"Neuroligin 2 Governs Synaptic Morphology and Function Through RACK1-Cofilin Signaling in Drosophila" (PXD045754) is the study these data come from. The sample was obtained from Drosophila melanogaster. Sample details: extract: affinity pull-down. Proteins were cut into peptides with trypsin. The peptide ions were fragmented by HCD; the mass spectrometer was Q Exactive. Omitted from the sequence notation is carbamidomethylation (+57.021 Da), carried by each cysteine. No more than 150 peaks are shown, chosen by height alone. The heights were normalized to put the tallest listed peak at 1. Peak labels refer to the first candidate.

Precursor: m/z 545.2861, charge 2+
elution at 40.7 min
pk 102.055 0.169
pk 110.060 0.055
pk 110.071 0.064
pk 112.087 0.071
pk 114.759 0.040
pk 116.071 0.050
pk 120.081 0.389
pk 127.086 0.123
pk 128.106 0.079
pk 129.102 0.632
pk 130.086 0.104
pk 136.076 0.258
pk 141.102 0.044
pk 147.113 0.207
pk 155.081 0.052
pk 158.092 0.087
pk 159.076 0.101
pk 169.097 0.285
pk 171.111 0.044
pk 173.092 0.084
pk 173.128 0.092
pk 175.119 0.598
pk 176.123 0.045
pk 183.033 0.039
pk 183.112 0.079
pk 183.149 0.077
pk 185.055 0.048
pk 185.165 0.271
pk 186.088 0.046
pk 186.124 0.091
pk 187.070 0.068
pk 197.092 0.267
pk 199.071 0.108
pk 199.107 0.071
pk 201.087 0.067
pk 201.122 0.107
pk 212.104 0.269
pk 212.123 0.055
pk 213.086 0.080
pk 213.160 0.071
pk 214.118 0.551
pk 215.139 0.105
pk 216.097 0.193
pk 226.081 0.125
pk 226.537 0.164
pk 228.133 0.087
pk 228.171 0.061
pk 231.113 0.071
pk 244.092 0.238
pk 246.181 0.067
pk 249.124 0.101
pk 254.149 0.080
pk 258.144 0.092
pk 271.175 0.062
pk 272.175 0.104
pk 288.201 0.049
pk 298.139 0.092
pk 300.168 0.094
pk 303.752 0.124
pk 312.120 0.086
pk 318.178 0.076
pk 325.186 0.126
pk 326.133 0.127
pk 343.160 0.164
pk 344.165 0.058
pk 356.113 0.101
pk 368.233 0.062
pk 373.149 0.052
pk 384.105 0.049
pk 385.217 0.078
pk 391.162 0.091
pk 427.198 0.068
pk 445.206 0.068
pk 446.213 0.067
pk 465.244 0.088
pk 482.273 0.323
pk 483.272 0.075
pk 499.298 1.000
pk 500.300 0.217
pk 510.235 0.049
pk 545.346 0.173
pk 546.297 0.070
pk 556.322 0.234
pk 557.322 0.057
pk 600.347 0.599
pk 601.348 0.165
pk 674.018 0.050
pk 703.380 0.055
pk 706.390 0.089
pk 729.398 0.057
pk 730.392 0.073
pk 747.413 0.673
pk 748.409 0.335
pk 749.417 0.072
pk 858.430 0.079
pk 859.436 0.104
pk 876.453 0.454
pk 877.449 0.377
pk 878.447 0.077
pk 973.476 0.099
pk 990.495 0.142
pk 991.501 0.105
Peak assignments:
175.119 → y1 +R
288.201 → y2 +L
499.298 → y4 +PN
600.347 → y5 +T
747.413 → y6 +F
876.453 → y7 +E
990.495 → y8 +N
214.118 → b2 +VN
343.160 → b3 +E
158.092 → y1-NH3
271.175 → y2-NH3
385.217 → y3-NH3
482.273 → y4-NH3
729.398 → y6-H2O
730.392 → y6-NH3
859.436 → y7-NH3
973.476 → y8-NH3
197.092 → b2-NH3
326.133 → b3-NH3
186.124 → a2
171.111 → int(TP-CO)
199.107 → int(TP)
212.104 → int(PN)
216.097 → int(NE-CO)
226.081 → int(NE-H2O)
228.133 → int(NL)
231.113 → int(FT-H2O)
244.092 → int(NE)
249.124 → int(FT)
325.186 → int(PNL)
373.149 → int(NEF-H2O)
391.162 → int(NEF)
102.055 → imm. E
112.087 → imm. R-NH3
120.081 → imm. F
176.123 → y1 M+1
344.165 → b3 M+1
483.272 → y4-NH3 M+1
500.300 → y4 M+1
601.348 → y5 M+1
877.449 → y7 M+1
878.447 → y7 M+2
991.501 → y8 M+1
Leading candidate: VNEFTPNLR
Probability correct: 99%
Modified residues: none; Error: -3.5 ppm; Intensity explained: 58%; Bond coverage: 7 of 8; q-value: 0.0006; From protein: Signal recognition particle subunit SRP68 (Srp68, Q9VSS2); Measured neutral mass: 1088.558 Da; Order taken from the database: P6-N7